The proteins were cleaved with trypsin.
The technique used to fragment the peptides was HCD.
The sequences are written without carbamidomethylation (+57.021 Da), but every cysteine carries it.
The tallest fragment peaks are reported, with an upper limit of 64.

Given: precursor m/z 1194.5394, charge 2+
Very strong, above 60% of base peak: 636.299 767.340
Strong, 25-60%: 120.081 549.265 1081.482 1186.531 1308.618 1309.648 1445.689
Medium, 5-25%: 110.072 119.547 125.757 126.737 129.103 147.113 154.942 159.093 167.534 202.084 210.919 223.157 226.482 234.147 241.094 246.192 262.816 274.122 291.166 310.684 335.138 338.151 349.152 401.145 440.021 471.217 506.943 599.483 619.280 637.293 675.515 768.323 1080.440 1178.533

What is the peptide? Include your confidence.
NSFSSSWFHLNTNVMSGSNGSK
Estimated confidence: firm

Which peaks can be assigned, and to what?
147.113	y(1)+
234.147	y(2)+
291.166	y(3)+
549.265	y(6)+
636.299	y(7)+
767.340	y(8)+
1081.482	y(11)+
1308.618	y(13)+
1445.689	y(14)+
202.084	b(2)+
349.152	b(3)+
1080.440	b(9)+
129.103	y(1)-H2O+
619.280	y(7)-NH3+
1178.533	y(12)-NH3+
274.122	SW internal
471.217	WFH internal
110.072	H immonium
120.081	F immonium
159.093	W immonium

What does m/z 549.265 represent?
m/z 549.265 is identified as y(6)+, representing the last 6 residues (GSNGSK), charge 1+.

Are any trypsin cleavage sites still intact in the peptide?
There are none.